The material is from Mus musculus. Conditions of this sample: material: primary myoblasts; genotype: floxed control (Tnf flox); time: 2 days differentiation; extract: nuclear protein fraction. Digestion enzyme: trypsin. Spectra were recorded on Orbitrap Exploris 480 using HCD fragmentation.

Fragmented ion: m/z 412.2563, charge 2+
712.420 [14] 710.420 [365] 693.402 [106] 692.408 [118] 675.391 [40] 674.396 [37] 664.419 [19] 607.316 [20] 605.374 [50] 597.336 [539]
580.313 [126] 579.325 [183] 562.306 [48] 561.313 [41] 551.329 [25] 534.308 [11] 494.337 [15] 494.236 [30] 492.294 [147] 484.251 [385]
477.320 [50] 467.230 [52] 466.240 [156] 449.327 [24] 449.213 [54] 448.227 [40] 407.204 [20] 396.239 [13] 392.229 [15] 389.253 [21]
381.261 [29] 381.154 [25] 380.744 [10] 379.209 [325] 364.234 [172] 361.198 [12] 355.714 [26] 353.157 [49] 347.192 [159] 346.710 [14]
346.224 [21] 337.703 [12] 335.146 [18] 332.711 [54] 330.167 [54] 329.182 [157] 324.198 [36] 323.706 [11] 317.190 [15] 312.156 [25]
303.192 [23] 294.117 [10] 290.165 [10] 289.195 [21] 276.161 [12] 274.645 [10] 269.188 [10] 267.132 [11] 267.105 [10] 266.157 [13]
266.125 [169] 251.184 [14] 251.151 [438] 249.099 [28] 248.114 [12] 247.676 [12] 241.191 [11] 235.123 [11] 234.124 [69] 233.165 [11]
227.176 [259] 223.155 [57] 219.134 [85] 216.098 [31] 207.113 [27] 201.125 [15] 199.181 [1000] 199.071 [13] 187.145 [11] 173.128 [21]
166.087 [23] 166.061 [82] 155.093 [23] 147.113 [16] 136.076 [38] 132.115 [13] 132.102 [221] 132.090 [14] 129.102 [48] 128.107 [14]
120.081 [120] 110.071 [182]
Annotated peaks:
147.113,y(1)
347.192,y(3)
484.251,y(4)
597.336,y(5)
710.420,y(6)
355.714,y(6) 2+
227.176,b(2)
477.320,b(4)
129.102,y(1)-H2O
201.125,y(2)-NH3
329.182,y(3)-H2O
330.167,y(3)-NH3
466.240,y(4)-H2O
467.230,y(4)-NH3
579.325,y(5)-H2O
580.313,y(5)-NH3
290.165,y(5)-H2O 2+
692.408,y(6)-H2O
346.710,y(6)-H2O 2+
199.181,a(2)
449.327,a(4)
223.155,int. LH-CO
251.151,int. LH
364.234,int. LLH
110.071,imm H
Assignment: LLLHEAK (prob. 0.95)
Modified residues: none
Formula: C38H66N10O10
Calculated mass: 822.4963 Da
Precursor error: +2.1 ppm
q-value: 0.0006
Protein: Exonuclease domain-containing protein (Isg20, Q3UW00)
Order not shown by the fragments: E5-A6